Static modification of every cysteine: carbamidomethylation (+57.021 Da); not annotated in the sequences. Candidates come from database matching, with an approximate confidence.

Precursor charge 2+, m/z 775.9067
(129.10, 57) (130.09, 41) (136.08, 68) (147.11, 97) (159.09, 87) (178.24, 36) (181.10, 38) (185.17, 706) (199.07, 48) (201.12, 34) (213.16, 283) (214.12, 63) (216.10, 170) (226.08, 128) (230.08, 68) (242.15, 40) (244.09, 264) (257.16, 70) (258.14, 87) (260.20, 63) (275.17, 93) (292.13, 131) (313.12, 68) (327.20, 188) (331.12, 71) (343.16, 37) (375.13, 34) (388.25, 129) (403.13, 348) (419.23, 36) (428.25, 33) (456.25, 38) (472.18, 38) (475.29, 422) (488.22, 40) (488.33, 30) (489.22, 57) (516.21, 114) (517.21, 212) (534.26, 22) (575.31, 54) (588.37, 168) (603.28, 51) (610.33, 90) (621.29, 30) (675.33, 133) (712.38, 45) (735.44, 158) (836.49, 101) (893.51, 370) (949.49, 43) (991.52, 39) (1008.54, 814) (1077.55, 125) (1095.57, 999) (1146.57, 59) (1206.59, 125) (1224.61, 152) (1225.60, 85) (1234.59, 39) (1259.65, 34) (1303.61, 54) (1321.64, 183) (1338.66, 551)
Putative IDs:
1) LVNESN(deam)GTFLSLQK | 99%
Mods: deamidation on N6; Chemical formula: C68H111N17O24; Intensity explained: 76%; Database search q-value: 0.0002; Measured neutral mass: 1549.799 Da
Peaks accounted for: 1095.57 -> y10, 1008.54 -> y9, 185.17 -> a2, 1338.66 -> y12, 475.29 -> y4, 893.51 -> y8, 213.16 -> b2, 244.09 -> internal NE, 327.20 -> b3, 1321.64 -> y12-NH3, 216.10 -> internal NE-CO, 588.37 -> y5, 735.44 -> y6, 1224.61 -> y11, 388.25 -> y3, 226.08 -> internal NE-H2O, 1206.59 -> y11-H2O, 1077.55 -> y10-H2O, 836.49 -> y7, 147.11 -> y1, 275.17 -> y2, 258.14 -> y2-NH3, 331.12 -> internal NES, 257.16 -> y2-H2O, 313.12 -> internal NES-H2O, 214.12 -> internal VN, 129.10 -> y1-H2O, 130.09 -> y1-NH3, 242.15 -> internal LQ, 456.25 -> b4, 343.16 -> internal VNE, 419.23 -> internal GTFL, 201.12 -> internal LS, 428.25 -> a4

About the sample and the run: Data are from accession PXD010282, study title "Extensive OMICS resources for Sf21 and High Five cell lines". Species listed for the study: Spodoptera frugiperda and Trichoplusia ni. The digesting enzyme was trypsin. These are deconvoluted peaks, so an ion of higher charge, the precursor included, can appear at its 1+ m/z.